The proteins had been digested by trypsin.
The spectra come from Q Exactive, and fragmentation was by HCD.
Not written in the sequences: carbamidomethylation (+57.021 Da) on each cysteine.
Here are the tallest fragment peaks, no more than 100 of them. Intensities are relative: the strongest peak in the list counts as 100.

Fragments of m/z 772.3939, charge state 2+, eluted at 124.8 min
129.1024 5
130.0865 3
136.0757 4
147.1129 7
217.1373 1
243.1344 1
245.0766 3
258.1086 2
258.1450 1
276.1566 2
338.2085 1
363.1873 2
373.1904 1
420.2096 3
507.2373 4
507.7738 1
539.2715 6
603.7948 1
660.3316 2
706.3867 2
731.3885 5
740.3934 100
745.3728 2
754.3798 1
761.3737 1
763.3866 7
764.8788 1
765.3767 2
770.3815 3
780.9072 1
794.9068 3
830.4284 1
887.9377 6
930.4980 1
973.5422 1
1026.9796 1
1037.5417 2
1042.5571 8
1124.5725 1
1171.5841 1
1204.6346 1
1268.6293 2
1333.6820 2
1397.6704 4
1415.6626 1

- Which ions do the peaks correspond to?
  147.1129 y1; 276.1566 y2; 363.1873 y3; 420.2096 y4; 507.2373 y5; 930.4980 y9; 539.2715 y10^2; 603.7948 y11^2; 660.3316 y12^2; 338.2085 b3; 770.3815 b6; 1037.5417 b9; 1124.5725 b10; 1268.6293 b12; 1397.6704 b13; 129.1024 y1-18; 130.0865 y1-17; 258.1450 y2-18; 706.3867 b6-64; 973.5422 b9-64; 1204.6346 b12-64; 1333.6820 b13-64; 740.3934 prec-64^2; 763.3866 prec-18^2

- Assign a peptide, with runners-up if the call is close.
  [Gln->pyro-Glu]-QLLEM[Oxidation]RPGLSGSEK, near certain, 99%